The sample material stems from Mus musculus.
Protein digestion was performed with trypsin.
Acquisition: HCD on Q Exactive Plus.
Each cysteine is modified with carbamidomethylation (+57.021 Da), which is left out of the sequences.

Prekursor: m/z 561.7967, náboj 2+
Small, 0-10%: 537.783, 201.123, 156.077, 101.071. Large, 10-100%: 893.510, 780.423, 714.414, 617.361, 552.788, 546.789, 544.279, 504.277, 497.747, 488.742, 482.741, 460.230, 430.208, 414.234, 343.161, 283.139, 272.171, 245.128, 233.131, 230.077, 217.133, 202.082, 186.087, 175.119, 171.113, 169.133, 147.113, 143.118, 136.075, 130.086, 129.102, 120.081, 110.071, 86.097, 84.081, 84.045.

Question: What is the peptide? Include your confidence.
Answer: NDLYITVER (prob. 0.90)

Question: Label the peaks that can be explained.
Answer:
mz,ion
84.045,imm(E-H2O)
86.097,imm(L/I)
136.075,imm(Y)
175.119,y1
202.082,a2
230.077,b2
343.161,b3
504.277,y4
552.788,precursor-H2O^2
617.361,y5
780.423,y6
893.510,y7

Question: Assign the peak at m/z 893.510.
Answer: At m/z 893.510: y7, corresponding to the last 7 residues (LYITVER), charge 1+.

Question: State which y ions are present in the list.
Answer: y1, y4, y5, y6 and y7.

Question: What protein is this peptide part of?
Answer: Dedicator of cytokinesis protein 4 (Dock4, P59764), residues 402 to 410.

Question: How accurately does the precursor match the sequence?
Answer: The m/z calculates to 561.7931, so the error is +6.4 ppm.